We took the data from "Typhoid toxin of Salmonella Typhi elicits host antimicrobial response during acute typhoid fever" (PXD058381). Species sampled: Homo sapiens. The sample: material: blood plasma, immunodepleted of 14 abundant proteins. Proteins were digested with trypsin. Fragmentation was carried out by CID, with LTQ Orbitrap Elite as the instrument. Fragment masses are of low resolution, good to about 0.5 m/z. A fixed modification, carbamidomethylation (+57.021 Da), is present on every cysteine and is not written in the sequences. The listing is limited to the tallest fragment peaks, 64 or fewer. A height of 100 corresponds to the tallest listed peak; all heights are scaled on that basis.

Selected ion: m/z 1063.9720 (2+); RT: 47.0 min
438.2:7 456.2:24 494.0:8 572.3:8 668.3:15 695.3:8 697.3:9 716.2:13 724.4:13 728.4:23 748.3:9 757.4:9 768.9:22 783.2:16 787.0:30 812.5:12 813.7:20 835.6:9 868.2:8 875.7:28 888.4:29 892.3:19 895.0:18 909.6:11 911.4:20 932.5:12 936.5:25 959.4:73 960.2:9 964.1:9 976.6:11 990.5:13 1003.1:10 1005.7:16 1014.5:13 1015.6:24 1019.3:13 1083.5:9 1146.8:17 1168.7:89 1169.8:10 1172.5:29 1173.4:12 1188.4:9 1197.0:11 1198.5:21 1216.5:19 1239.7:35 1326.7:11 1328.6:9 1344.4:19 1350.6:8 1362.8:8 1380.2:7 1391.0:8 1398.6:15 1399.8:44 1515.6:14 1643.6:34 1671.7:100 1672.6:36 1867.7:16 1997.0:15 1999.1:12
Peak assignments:
ion	m/z
y4-H2O	438.2
y4 or y9++	456.2
b6	728.4
y14++	768.9
b14++	787.0
b7	888.4
y9	911.4
b8	959.4
b8 isotope	960.2
y18-H2O++	976.6
y11	1168.7
y11 isotope	1169.8
b10-H2O	1198.5
b10	1216.5
y12	1239.7
b11	1344.4
y13	1399.8
b13	1515.6
b15	1671.7
b15 isotope	1672.6
b17	1867.7
Top candidate: [Formyl]-EVSSCHCAPCQGNGVPVLK (0.80); EVS[Formyl]SCHCAPCQGNGVPVLK (0.05)
The site of the modification is ambiguous.
From protein: Complement component C8 beta chain (C8B, P07358)
Observed mass: 2125.929 Da